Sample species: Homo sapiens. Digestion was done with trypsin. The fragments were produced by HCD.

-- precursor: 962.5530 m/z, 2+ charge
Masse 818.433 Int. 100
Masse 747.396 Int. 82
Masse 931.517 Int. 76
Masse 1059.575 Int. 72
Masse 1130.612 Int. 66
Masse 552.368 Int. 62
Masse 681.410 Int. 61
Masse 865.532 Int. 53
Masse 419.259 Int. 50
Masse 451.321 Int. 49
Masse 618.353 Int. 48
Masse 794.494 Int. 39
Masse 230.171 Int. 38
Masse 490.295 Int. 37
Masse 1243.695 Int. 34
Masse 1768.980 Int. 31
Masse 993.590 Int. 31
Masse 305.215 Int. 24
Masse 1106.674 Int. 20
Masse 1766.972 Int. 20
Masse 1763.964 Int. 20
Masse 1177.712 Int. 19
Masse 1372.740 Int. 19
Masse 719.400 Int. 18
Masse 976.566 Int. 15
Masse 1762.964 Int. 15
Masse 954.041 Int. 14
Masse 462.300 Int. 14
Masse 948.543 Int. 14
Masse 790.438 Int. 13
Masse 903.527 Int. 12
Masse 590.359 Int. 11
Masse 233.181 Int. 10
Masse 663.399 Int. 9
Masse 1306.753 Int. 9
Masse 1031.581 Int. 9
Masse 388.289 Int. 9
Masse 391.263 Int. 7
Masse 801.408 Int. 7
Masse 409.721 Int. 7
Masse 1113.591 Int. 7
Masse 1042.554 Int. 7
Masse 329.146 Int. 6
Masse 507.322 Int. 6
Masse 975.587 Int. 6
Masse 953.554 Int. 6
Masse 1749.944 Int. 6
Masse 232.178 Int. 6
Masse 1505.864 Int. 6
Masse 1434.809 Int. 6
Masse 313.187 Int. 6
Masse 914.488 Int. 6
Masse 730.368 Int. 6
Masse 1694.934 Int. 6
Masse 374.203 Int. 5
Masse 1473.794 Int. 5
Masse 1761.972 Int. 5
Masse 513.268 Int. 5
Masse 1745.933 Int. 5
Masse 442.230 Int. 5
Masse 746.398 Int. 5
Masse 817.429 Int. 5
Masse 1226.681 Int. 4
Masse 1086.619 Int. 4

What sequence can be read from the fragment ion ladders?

Neutral precursor mass: 1923.091 Da, from m/z 962.5530 at charge 2+.

y series read C-terminus first; origin at water plus a proton (19.018):
y1 451.321: +432.303 = K(+304.21)
y2 552.368: +101.047 = T
y3 681.410: +129.042 = E
y4 794.494: +113.084 = L/I
y5 865.532: +71.038 = A
y6 993.590: +128.058 = Q
y7 1106.674: +113.084 = L/I
y8 1177.712: +71.038 = A
y9 1306.753: +129.041 = E
y10 1434.809: +128.056 = Q
The whole peptide (MH+) lies 489.29 above the last y ion, matching a gap consistent with A + N, or G + Q, after taking off the terminal +304.21

b series, read from the N-terminus, starting from a proton (1.007):
b1 419.259: +418.252 = N with the terminal +304.21
b2 490.295: +71.036 = A
b3 618.353: +128.058 = Q
b4 747.396: +129.043 = E
b5 818.433: +71.037 = A
b6 931.517: +113.084 = L/I
b7 1059.575: +128.058 = Q
b8 1130.612: +71.037 = A
b9 1243.695: +113.083 = L/I
b10 1372.740: +129.045 = E
b11 1473.794: +101.054 = T
MH+ less water exceeds the last b ion by 432.29, corresponding to K(+304.21)

The peptide that matches is [+304.2071]-NAQEALQAIETK[+304.2071], with a calculated mass of 1923.092 Da. The masses do not tell L from I, so that choice is not read from the ladders.

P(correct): 99%
Peaks accounted for: 305.22 [intact tag], 313.19 [internal ALQ], 329.15 [internal AQE], 391.26 [a1], 419.26 [b1], 442.23 [internal QEAL], 451.32 [y1], 462.30 [a2], 490.30 [b2], 552.37 [y2], 590.36 [a3], 618.35 [b3], 663.40 [y3-H2O], 681.41 [y3], 719.40 [a4], 730.37 [b4-NH3], 747.40 [b4], 790.44 [a5], 794.49 [y4], 801.41 [b5-NH3], 818.43 [b5], 865.53 [y5], 903.53 [a6], 914.49 [b6-NH3], 931.52 [b6], 953.55 [precursor-H2O 2+], 954.04 [precursor-NH3 2+], 975.59 [y6-H2O], 976.57 [y6-NH3], 993.59 [y6], 1031.58 [a7], 1042.55 [b7-NH3], 1059.58 [b7], 1106.67 [y7], 1113.59 [b8-NH3], 1130.61 [b8], 1177.71 [y8], 1226.68 [b9-NH3], 1243.70 [b9], 1306.75 [y9], 1372.74 [b10], 1434.81 [y10], 1473.79 [b11]